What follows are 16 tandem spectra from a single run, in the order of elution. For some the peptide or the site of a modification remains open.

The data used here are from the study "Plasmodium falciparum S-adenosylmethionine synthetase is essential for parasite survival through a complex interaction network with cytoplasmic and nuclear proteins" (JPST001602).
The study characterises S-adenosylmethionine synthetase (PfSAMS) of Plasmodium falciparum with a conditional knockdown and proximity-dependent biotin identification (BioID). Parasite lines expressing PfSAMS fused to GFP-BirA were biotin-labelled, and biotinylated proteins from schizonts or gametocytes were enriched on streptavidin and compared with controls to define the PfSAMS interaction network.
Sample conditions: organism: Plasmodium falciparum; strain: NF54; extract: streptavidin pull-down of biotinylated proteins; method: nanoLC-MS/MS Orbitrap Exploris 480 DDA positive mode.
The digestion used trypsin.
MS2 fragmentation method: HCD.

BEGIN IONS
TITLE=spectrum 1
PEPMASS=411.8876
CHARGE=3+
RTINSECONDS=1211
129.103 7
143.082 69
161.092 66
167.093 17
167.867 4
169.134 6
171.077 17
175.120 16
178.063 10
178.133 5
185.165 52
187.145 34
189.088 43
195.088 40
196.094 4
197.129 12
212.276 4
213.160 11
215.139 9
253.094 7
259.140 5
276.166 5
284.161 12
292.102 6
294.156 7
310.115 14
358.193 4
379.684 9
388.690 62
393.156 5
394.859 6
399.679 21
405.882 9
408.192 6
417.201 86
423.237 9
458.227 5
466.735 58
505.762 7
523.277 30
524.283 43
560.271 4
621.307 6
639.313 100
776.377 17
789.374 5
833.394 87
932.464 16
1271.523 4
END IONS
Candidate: TSLN[+0.9840]TKTPSQR (prob. 25%)
Interpreted peaks: 161.092 -> a2, 171.077 -> b2-H2O, 175.120 -> y1, 189.088 -> b2, 284.161 -> b3-H2O, 405.882 -> precursor-H2O^3, 417.201 -> b4, 458.227 -> y8-NH3^2, 466.735 -> y8^2, 523.277 -> y9^2, 932.464 -> y8

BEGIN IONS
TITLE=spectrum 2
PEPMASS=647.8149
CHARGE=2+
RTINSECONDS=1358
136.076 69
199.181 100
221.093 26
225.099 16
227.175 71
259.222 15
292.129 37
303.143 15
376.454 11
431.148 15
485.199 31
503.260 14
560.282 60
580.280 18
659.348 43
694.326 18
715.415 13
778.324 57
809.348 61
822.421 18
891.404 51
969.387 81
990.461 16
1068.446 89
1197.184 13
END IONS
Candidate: IIVC[+57.0215]N[+0.9840]NNFSGR (prob. 95%)
Interpreted peaks: 199.181 -> a2, 227.175 -> b2, 292.129 -> internal FSG, 485.199 -> y8^2, 580.280 -> y5, 694.326 -> y6, 809.348 -> y7, 969.387 -> y8, 1068.446 -> y9

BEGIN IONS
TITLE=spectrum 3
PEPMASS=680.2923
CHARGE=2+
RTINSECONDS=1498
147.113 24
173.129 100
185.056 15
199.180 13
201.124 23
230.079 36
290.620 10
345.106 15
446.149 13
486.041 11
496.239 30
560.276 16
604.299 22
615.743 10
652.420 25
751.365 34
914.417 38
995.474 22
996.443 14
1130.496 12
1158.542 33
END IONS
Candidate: N[+0.9840]NDTYFNDDIK (prob. 65%); or NN[+0.9840]DTYFNDDIK (prob. 30%)
Interpreted peaks, assuming the first: 147.113 -> y1, 230.079 -> b2, 345.106 -> b3, 446.149 -> b4, 604.299 -> y5, 751.365 -> y6, 914.417 -> y7, 1130.496 -> y9

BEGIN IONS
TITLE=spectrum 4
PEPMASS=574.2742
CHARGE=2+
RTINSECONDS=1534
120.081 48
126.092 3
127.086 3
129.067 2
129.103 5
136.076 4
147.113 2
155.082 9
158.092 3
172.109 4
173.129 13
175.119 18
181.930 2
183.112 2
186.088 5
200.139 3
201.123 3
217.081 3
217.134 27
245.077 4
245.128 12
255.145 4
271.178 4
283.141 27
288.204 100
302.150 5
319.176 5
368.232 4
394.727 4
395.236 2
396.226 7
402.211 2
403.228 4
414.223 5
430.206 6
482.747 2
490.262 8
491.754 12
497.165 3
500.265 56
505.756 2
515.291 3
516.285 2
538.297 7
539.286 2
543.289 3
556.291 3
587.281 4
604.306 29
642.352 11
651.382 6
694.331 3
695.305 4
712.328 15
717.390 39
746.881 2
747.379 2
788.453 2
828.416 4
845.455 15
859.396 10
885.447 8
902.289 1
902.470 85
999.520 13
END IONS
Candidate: DEDHLYSIR (prob. 99%)
Interpreted peaks: 136.076 -> imm(Y), 158.092 -> y1-NH3, 175.119 -> y1, 217.081 -> a2, 245.077 -> b2, 271.178 -> y2-NH3, 288.204 -> y2, 394.727 -> y6^2, 497.165 -> b4, 538.297 -> y4, 651.382 -> y5, 788.453 -> y6, 885.447 -> y7-H2O

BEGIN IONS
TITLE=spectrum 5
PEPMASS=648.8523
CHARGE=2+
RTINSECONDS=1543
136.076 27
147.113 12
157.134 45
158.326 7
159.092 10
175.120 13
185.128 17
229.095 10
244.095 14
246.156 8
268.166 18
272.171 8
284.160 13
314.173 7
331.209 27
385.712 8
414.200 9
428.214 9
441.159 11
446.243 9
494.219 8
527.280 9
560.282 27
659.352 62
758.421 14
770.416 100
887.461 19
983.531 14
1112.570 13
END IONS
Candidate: AIENVPNLN[+0.9840]GVR (prob. 95%)
Interpreted peaks: 157.134 -> a2, 175.120 -> y1, 185.128 -> b2, 244.095 -> internal EN, 314.173 -> b3, 331.209 -> y3, 385.712 -> y7^2, 428.214 -> b4, 527.280 -> b5, 770.416 -> y7, 983.531 -> y9, 1112.570 -> y10

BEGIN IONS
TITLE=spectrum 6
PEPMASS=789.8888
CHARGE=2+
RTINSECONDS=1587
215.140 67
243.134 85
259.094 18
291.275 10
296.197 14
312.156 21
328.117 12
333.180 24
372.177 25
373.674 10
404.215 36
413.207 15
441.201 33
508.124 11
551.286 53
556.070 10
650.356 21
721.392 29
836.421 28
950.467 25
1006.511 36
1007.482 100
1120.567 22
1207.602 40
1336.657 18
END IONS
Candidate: IEESLGNN[+0.9840]AVFAGEK (prob. 95%)
Interpreted peaks: 215.140 -> a2, 243.134 -> b2, 259.094 -> internal EE, 333.180 -> y3, 372.177 -> b3, 404.215 -> y4, 441.201 -> b4-H2O, 551.286 -> y5, 650.356 -> y6, 721.392 -> y7, 836.421 -> y8, 950.467 -> y9, 1007.482 -> y10, 1120.567 -> y11, 1207.602 -> y12, 1336.657 -> y13

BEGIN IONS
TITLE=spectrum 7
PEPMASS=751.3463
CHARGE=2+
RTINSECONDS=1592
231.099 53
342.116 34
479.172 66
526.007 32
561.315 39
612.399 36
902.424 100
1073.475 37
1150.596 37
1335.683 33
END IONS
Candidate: EELGGNPVNIHC[+57.0215]Y (prob. 80%)
Interpreted peaks: 231.099 -> a2, 342.116 -> y2, 479.172 -> y3, 561.315 -> internal PVNIH, 902.424 -> y7, 1073.475 -> y9

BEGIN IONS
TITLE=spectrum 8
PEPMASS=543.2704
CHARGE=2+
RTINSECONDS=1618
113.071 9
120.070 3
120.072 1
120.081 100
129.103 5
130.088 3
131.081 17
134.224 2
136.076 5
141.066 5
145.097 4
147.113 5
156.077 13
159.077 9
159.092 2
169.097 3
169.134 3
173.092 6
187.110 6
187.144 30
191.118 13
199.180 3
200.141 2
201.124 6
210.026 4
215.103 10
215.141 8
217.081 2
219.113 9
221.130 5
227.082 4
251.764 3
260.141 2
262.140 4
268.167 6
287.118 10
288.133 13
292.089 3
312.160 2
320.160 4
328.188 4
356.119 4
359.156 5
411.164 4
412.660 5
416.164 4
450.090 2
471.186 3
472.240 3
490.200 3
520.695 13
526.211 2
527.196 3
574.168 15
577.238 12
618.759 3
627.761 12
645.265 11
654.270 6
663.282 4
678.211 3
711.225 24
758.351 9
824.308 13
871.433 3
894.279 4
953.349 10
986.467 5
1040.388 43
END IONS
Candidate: VDILTQEMH (prob. 90%)
Interpreted peaks: 156.077 -> y1, 187.110 -> a2, 215.103 -> b2, 287.118 -> y2, 328.188 -> b3, 416.164 -> y3, 526.211 -> y4-H2O, 527.196 -> y4-NH3, 645.265 -> y5, 758.351 -> y6, 871.433 -> y7, 986.467 -> y8

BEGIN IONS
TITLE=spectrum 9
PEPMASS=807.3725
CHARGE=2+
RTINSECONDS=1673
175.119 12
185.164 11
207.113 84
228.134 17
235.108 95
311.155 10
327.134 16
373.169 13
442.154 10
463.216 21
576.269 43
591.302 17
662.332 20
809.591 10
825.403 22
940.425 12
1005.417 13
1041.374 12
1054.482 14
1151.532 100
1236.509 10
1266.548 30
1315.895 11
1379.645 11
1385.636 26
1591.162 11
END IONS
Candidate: YALDPNDYASIEDK (prob. 99%)
Interpreted peaks: 207.113 -> a2, 235.108 -> b2, 327.134 -> internal DPN, 373.169 -> y3-H2O, 463.216 -> b4, 576.269 -> y10^2, 591.302 -> y5, 662.332 -> y6, 825.403 -> y7, 940.425 -> y8, 1005.417 -> b9-H2O, 1054.482 -> y9, 1151.532 -> y10, 1266.548 -> y11, 1379.645 -> y12

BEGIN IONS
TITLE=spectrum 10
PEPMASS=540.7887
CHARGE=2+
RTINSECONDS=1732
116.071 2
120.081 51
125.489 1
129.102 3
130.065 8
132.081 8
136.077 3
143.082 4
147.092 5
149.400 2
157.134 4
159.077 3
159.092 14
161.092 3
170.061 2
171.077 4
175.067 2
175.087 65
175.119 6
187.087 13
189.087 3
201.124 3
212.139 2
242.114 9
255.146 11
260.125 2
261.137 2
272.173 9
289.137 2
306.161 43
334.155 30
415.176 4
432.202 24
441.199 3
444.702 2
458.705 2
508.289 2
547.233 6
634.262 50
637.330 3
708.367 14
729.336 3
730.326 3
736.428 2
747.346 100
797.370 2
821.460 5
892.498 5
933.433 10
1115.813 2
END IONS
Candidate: STAIAEVFSR (prob. 90%)
Interpreted peaks: 120.081 -> imm(F), 161.092 -> a2, 171.077 -> b2-H2O, 175.119 -> y1, 189.087 -> b2, 242.114 -> b3-H2O, 260.125 -> b3, 508.289 -> y4, 637.330 -> y5, 708.367 -> y6, 821.460 -> y7, 892.498 -> y8

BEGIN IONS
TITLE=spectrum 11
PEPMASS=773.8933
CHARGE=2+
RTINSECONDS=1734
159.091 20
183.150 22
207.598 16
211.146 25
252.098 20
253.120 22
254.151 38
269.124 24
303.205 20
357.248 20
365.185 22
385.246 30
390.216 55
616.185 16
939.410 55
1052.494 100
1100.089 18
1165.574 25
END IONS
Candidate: NGPLIIYENDN[+0.9840]GVK (prob. 85%); or NGPLIIYEN[+0.9840]DNGVK (prob. 5%)
Interpreted peaks, assuming the first: 183.150 -> internal PL-CO, 211.146 -> internal PL, 252.098 -> b3-NH3, 269.124 -> b3, 303.205 -> y3, 365.185 -> b4-NH3, 939.410 -> y8, 1052.494 -> y9, 1165.574 -> y10

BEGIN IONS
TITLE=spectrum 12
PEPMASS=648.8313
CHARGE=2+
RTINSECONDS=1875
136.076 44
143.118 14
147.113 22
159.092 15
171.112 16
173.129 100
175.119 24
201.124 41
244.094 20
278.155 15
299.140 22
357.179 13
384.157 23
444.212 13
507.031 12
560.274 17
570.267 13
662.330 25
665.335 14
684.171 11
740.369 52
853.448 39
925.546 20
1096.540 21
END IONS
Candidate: SLDQIGLYEMK (prob. 99%)
Interpreted peaks: 136.076 -> imm(Y), 143.118 -> internal IG-CO, 147.113 -> y1, 171.112 -> internal IG, 173.129 -> a2, 201.124 -> b2, 244.094 -> internal DQ, 278.155 -> y2, 357.179 -> internal LDQ, 444.212 -> b4, 570.267 -> y4, 665.335 -> y5-H2O, 740.369 -> y6, 853.448 -> y7, 1096.540 -> y9

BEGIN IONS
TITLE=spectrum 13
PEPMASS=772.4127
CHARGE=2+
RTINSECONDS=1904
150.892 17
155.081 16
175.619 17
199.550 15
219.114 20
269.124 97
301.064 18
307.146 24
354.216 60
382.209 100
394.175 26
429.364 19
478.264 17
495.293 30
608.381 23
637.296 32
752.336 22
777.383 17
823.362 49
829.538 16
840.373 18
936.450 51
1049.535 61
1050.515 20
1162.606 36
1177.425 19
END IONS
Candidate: PGNIILIADGSVSC[+57.0215]K (prob. 99%)
Interpreted peaks: 155.081 -> b2, 269.124 -> b3, 307.146 -> y2, 354.216 -> a4, 382.209 -> b4, 394.175 -> y3, 478.264 -> b5-NH3, 495.293 -> b5, 608.381 -> b6, 637.296 -> y6, 752.336 -> y7, 823.362 -> y8, 936.450 -> y9, 1049.535 -> y10, 1162.606 -> y11

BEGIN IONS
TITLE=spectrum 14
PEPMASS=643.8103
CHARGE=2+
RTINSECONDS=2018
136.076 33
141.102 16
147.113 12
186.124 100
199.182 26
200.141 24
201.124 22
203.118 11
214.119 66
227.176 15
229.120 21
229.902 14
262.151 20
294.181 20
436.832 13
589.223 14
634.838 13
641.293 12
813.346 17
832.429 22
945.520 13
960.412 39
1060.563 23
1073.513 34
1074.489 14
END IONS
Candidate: NVIFGDDTMFK (prob. 99%)
Interpreted peaks: 147.113 -> y1, 186.124 -> a2, 214.119 -> b2, 294.181 -> y2, 641.293 -> y5, 813.346 -> y7, 960.412 -> y8, 1073.513 -> y9

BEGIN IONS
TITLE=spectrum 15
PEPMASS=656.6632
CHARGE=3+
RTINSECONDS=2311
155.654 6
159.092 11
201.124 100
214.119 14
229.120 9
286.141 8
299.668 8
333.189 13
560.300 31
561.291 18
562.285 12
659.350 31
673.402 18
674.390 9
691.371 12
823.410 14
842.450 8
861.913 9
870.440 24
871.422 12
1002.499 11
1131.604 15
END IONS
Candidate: DLGN[+0.9840]GEHLEDTILNITGR (prob. 85%)
Interpreted peaks: 201.124 -> a2, 229.120 -> b2, 286.141 -> b3, 333.189 -> y3, 673.402 -> y6, 691.371 -> y12^2, 870.440 -> y16^2, 1131.604 -> y10

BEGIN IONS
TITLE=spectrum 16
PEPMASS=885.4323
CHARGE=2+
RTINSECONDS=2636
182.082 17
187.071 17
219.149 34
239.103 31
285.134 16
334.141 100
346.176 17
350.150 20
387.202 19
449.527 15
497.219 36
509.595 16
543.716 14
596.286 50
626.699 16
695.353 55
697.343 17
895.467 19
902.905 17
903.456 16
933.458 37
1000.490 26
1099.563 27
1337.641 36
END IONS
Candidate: ADFVGFSIPDHFVVGY (prob. 90%)
Interpreted peaks: 182.082 -> y1, 187.071 -> b2, 239.103 -> y2, 334.141 -> b3, 497.219 -> internal PDHF, 596.286 -> internal PDHFV, 695.353 -> internal PDHFVV, 933.458 -> y8, 1337.641 -> y12